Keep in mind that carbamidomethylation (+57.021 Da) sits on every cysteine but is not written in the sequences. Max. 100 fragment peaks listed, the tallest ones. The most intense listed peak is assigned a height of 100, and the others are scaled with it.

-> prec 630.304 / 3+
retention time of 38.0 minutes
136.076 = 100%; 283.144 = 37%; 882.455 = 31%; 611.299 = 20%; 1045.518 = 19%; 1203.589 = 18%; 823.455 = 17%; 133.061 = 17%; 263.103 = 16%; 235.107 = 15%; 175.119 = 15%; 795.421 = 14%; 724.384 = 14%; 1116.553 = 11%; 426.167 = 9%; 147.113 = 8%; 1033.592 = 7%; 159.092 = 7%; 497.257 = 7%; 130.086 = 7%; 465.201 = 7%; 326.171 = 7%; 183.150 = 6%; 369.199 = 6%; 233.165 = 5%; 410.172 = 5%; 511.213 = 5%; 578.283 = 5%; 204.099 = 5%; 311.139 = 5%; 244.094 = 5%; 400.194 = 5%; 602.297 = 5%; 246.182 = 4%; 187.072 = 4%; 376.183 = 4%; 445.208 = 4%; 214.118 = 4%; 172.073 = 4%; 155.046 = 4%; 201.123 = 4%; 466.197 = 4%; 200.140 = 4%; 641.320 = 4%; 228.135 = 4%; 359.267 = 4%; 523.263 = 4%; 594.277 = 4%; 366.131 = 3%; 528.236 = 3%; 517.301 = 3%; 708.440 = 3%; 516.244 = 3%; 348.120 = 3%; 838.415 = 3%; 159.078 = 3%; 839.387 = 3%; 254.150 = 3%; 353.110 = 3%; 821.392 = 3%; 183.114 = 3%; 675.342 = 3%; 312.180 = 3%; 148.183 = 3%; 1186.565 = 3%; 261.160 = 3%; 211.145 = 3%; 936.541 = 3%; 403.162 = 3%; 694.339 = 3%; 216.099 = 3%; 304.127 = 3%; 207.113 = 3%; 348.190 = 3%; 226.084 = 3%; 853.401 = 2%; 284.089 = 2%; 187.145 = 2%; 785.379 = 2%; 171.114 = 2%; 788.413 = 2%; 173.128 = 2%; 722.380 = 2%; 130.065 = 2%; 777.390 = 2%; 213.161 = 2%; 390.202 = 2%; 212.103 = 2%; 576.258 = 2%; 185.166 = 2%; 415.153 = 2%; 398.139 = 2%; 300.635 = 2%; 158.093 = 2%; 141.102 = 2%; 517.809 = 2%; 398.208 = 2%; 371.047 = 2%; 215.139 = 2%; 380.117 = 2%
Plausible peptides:
- YFDFLSAYSALNQGHR, 99%
PTMs: none
Calculated monoisotopic mass: 1887.8904 Da
Taxon: Trichuris suis
Peak identities:
175.119,y1 +R
312.180,y2 +H
369.199,y3 +G
497.257,y4 +Q
611.299,y5 +N
724.384,y6 +L
795.421,y7 +A
882.455,y8 +S
1045.518,y9 +Y
523.263,y9 2+
1116.553,y10 +A
1203.589,y11 +S
602.297,y11 2+
311.139,b2 +YF
426.167,b3 +D
158.093,y1-NH3
594.277,y5-NH3
1186.565,y11-NH3
283.144,a2
159.078,internal-SA
173.128,internal-LS-CO
183.114,internal-LS-H2O
200.140,internal-LN-CO
201.123,internal-LS
207.113,internal-AY-CO
228.135,internal-LN
233.165,internal-FL-CO
235.107,internal-AY
261.160,internal-FL
263.103,internal-FD
348.190,internal-FLS
410.172,internal-FDF
136.076,imm(Y)

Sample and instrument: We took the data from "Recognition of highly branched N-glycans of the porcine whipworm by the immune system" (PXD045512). Sample: Trichuris suis. Proteins were digested with trypsin. Spectrometer: Q Exactive.